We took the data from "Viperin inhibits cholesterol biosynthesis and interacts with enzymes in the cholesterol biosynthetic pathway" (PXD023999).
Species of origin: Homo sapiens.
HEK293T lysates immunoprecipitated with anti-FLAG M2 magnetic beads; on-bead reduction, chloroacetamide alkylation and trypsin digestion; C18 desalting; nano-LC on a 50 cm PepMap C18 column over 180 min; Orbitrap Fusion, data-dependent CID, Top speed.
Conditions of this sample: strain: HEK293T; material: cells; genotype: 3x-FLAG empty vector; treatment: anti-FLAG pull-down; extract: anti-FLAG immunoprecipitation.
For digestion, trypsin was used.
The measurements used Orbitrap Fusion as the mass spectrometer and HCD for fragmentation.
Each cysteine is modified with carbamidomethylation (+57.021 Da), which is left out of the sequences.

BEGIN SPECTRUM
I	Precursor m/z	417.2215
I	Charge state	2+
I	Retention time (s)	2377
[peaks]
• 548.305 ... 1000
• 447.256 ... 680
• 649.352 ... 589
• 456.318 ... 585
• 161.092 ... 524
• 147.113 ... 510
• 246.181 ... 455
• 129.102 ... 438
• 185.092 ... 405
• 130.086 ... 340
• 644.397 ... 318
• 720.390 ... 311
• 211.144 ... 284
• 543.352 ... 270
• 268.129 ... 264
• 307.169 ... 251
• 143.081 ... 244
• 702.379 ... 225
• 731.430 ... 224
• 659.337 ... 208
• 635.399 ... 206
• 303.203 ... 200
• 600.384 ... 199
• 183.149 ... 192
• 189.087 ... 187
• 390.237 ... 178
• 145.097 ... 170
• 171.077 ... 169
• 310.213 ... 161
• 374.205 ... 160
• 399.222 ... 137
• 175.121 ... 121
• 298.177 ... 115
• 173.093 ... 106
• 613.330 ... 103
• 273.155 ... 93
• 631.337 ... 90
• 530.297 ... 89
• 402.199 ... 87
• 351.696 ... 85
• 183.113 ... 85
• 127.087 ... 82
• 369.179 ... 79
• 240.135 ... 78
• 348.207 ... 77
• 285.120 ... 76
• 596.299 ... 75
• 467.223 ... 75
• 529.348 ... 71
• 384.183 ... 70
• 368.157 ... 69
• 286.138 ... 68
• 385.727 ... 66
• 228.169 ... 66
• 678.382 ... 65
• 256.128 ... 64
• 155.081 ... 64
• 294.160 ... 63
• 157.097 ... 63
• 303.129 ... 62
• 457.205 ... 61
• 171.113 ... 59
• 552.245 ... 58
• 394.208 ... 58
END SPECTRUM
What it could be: {"(ac)-AATTGSGVK": "99%"}
Modifications: acetylation on the N-terminus
Explained intensity: 52%
Backbone bonds with an ion: 8 of 8
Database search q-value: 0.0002
From protein: Ubiquitin-conjugating enzyme E2 variant 1 (UBE2V1, Q13404)
Organism: Homo sapiens
Residues the ladder does not order: none
Matched peaks: 147.113: y1, 246.181: y2, 303.203: y3, 390.237: y4, 447.256: y5, 548.305: y6, 649.352: y7, 720.390: y8, 185.092: b2, 286.138: b3, 129.102: y1-H2O, 130.086: y1-NH3, 228.169: y2-H2O, 530.297: y6-H2O, 631.337: y7-H2O, 702.379: y8-H2O, 351.696: y8-H2O 2+, 268.129: b3-H2O, 369.179: b4-H2O, 157.097: a2, 145.097: int. AT-CO, 155.081: int. AT-H2O, 173.093: int. AT, 303.129: int. TGSG
Probably mixed in: TSTSPIVK (2+, m/z 416.74): 189.087: b2, 456.318: y4, 543.352: y5, 644.397: y6, 731.430: y7